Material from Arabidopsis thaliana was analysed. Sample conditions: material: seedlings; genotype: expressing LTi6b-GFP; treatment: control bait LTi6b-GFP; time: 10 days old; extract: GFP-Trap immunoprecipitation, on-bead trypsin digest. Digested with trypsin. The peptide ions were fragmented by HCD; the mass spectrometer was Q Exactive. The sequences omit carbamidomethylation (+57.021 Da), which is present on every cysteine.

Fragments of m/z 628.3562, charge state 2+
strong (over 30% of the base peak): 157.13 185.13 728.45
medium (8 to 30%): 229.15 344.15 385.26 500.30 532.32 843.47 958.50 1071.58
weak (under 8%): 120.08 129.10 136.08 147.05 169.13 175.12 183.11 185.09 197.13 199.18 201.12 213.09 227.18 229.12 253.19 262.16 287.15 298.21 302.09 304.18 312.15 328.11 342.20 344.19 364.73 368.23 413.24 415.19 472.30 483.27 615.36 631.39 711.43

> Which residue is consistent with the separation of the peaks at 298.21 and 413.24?
They sit 115.03 apart, and that matches aspartate (D) (residue mass 115.03).

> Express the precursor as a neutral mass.
That works out to 1254.698 Da: (m/z − 1.00728) × 2.

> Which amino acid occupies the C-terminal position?
L/I (leucine or isoleucine).

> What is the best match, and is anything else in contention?
ALLDDPVFRPL
Match confidence: 0.99

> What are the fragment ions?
{"728.45": "y6", "157.13": "a2", "185.13": "b2", "958.50": "y8", "500.30": "internal PVFR", "843.47": "y7", "532.32": "y4", "1071.58": "y9", "344.15": "internal LDD", "229.15": "y2", "385.26": "y3", "631.39": "y5", "229.12": "internal LD", "364.73": "y6^2", "169.13": "internal PV-CO", "197.13": "internal PV", "199.18": "internal LL-CO", "120.08": "F immonium", "201.12": "internal LD-CO", "227.18": "internal LL", "298.21": "b3", "368.23": "y3-NH3", "213.09": "internal DP", "342.20": "internal LLD", "304.18": "internal FR", "413.24": "b4", "312.15": "internal DPV", "711.43": "y6-NH3", "185.09": "internal DP-CO", "328.11": "internal DDP"}

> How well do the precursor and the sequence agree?
By calculation the m/z is 628.3559, which means an error of +0.5 ppm.

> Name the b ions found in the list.
b2, b3 and b4.

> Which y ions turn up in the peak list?
y2, y3, y4, y5, y6, y7, y8 and y9.

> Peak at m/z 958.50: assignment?
Assignment for m/z 958.50: y8, i.e. the last 8 residues (DDPVFRPL), charge 1+.